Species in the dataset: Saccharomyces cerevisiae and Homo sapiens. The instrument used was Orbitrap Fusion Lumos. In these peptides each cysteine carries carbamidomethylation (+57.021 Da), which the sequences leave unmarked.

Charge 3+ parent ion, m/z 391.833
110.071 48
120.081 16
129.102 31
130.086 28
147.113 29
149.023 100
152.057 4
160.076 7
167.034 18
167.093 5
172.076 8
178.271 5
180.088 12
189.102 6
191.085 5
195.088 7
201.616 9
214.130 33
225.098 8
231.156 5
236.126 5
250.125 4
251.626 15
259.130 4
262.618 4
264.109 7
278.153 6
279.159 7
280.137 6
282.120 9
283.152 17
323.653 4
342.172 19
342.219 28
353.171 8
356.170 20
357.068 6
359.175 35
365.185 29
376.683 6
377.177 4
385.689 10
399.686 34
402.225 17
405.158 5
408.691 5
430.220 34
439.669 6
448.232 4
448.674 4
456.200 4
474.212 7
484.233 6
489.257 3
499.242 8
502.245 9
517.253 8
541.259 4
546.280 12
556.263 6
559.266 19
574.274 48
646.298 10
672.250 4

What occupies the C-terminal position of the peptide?
K (lysine).

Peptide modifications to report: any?
Yes, list phosphorylation on S3.

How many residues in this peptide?
The peptide is 10 residues long.

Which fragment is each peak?
147.11 is y1 | 278.15 is y2 | 365.19 is y3 | 502.25 is y4 | 251.63 is y4++ | 559.27 is y5 | 280.14 is y5++ | 646.30 is y6 | 323.65 is y6++ | 214.13 is b2 | 672.25 is b6 | 405.16 is b7++ | 448.67 is b8++ | 129.10 is y1-H2O | 130.09 is y1-NH3 | 484.23 is y4-H2O | 541.26 is y5-H2O | 283.15 is b3-H3PO4 | 430.22 is b4-H3PO4 | 517.25 is b5-H3PO4 | 259.13 is b5-H3PO4++ | 574.27 is b6-H3PO4 | 356.17 is b7-H3PO4++ | 399.69 is b8-H3PO4++ | 439.67 is b8-H2O++ | 359.18 is p-H3PO4+++ | 167.09 is internal-GH-CO | 195.09 is internal-GH | 225.10 is internal-HS | 264.11 is internal-SGH-H2O | 282.12 is internal-SGH | 110.07 is immonium H | 120.08 is immonium F

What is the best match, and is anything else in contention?
RGS(ph)FSGHSMK
Confidence: 98%
Also possible: none in contention

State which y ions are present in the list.
y1, y2, y3, y4, y5 and y6.

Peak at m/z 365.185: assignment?
The peak at m/z 365.185 is assigned to y3, which represents the last 3 residues (SMK), charge 1+.

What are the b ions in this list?
b2, b6, b7 and b8.